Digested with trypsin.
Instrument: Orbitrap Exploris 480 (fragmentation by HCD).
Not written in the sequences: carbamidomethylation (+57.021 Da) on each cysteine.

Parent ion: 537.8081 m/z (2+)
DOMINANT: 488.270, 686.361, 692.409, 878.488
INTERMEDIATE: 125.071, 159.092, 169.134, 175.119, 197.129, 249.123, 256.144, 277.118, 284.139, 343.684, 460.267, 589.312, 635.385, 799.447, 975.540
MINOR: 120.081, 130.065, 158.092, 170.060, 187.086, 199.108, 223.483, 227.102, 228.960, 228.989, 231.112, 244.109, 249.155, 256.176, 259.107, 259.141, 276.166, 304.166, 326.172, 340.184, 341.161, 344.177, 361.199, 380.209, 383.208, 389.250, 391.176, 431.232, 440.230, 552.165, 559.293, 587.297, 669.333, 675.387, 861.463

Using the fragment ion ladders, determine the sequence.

For precursor m/z 537.8081 and charge 2+: neutral mass 1073.602 Da.

Series: y; read from: C-terminus; start: water plus a proton (19.018):
y1 175.119: +156.101 = R
y2 276.166: +101.047 = T
y3 389.250: +113.084 = L/I
y5 635.385: +246.135 = perhaps F + V (order unknown)
y6 692.409: +57.024 = G
y7 878.488: +186.079 = W
y8 975.540: +97.052 = P
What remains between the final y ion and the whole peptide (MH+)? 99.07 = V

b series, N-terminal residue first, counted from a proton (1.007):
b2 197.129: +196.122 = perhaps P + V (order unknown)
b3 383.208: +186.079 = W
b4 440.230: +57.022 = G
b5 587.297: +147.067 = F
b6 686.361: +99.064 = V
b7 799.447: +113.086 = L/I
From: last b ion; to: whole peptide (MH+ - H2O); difference: 257.15 = perhaps E + K, or R + T (order unknown)

The peptide comes out as VPWGFVITR, calculated mass 1073.602 Da. Caveat: nothing in these steps tells L from I.

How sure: almost certain, 99%
Annotation:
mz,ion
120.08,immonium F
158.09,y1-NH3
159.09,immonium W
169.13,a2
175.12,y1
197.13,b2
244.11,int(WG)
256.14,int(PW-CO)
259.14,y2-NH3
276.17,y2
284.14,int(PW)
304.17,int(GFV)
341.16,int(PWG)
383.21,b3
389.25,y3
391.18,int(WGF)
431.23,y7-NH3 2+
440.23,b4
488.27,y8 2+
587.30,b5
635.39,y5
675.39,y6-NH3
686.36,b6
692.41,y6
799.45,b7
861.46,y7-NH3
878.49,y7
975.54,y8